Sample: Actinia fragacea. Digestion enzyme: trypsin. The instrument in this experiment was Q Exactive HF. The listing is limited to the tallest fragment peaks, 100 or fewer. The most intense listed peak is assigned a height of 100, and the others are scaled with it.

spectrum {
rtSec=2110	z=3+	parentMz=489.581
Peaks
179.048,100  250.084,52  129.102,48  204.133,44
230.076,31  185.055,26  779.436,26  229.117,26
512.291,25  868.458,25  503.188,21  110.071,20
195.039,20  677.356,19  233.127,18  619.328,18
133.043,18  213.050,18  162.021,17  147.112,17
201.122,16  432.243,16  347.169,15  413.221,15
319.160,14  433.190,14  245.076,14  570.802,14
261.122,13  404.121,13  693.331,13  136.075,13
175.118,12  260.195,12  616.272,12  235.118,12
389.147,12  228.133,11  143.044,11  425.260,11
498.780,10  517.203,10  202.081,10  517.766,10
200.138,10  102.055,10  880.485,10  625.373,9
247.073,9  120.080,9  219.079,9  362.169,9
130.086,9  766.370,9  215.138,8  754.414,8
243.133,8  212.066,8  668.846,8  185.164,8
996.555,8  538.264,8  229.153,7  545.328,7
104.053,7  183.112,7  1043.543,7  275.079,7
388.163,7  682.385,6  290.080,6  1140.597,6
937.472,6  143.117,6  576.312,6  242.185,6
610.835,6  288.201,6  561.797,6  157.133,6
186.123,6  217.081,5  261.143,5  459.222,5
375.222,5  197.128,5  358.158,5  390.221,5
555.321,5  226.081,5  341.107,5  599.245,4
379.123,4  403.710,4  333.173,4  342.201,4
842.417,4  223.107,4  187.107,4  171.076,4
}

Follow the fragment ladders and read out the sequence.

From precursor m/z 489.581 and charge 3+, the neutral mass comes to 1465.721 Da.

y series (read from the C-terminus; start 19.018, water plus a proton):
y1 147.112: +128.094 = K
y2 204.133: +57.021 = G
y3 319.160: +115.027 = D
y4 432.243: +113.083 = L/I
y5 545.328: +113.085 = L/I
y6 682.385: +137.057 = H
y7 779.436: +97.051 = P
y8 880.485: +101.049 = T
y9 1043.543: +163.058 = Y
y10 1140.597: +97.054 = P
From the final y ion to the whole peptide (MH+): 326.13 = tentatively Y + Y

What the steps support is <326.13>PYTPHLLDGK; they leave the rest open. Leu and Ile weigh the same, so both are written L.

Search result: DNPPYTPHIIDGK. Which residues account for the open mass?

The gap of 326.13 is DNP, calculated 326.123.
Total: 1465.720 Da calculated, 1465.721 Da from the precursor.

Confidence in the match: high
Peak annotations: 129.102 y(1)-H2O; 204.133 y(2); 230.076 b(2); 779.436 y(7); 110.071 immonium H; 619.328 y(11)++; 213.050 b(2)-NH3; 147.112 y(1); 432.243 y(4); 413.221 y(11)+++; 319.160 y(3); 570.802 y(10)++; 693.331 int. PPYTPH; 136.075 immonium Y; 202.081 a(2); 880.485 y(8); 362.169 int. PYT; 130.086 y(1)-NH3; 212.066 b(2)-H2O; 545.328 y(5); 1043.543 y(9); 682.385 y(6); 1140.597 y(10); 576.312 int. PHIID; 561.797 y(10)-H2O++; 186.123 y(2)-H2O; 459.222 int. PPYT; 390.221 y(7)++; 342.201 int. IID; 187.107 y(2)-NH3